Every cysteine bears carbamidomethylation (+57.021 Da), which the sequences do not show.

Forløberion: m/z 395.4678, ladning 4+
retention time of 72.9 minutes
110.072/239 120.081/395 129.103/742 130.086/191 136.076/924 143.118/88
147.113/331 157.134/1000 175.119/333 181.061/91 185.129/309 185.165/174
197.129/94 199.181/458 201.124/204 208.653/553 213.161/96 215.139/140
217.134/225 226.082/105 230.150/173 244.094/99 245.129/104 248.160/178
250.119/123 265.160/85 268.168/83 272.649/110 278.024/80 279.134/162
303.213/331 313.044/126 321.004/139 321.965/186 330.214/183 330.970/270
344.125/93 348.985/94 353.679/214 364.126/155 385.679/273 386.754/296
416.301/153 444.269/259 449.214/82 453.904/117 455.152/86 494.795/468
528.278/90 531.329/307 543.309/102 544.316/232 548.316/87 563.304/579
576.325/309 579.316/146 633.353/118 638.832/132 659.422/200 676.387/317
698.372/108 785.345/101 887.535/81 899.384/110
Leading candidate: ALENYTDIKDIKR, 0.99
Calculated monoisotopic mass: 1577.8413 Da
Matched intensity: 43%
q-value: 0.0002
Source protein: Clathrin heavy chain (CHC1, P22137)
Organism: Saccharomyces cerevisiae
Observed mass: 1577.842 Da
Order taken from the database: A1-L2
Assignments: 175.119 is y1, 303.213 is y2, 416.301 is y3, 208.653 is y3 2+, 531.329 is y4, 659.422 is y5, 330.214 is y5 2+, 386.754 is y6 2+, 887.535 is y7, 444.269 is y7 2+, 494.795 is y8 2+, 576.325 is y9 2+, 633.353 is y10 2+, 185.129 is b2, 638.832 is b11 2+, 157.134 is a2, 226.082 is internal EN-H2O, 244.094 is internal EN, 136.076 is imm. Y

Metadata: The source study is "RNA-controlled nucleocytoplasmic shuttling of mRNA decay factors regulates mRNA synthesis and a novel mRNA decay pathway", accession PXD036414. Sample organism: Saccharomyces cerevisiae. For digestion, trypsin was used. Spectra were recorded on Q Exactive using HCD fragmentation.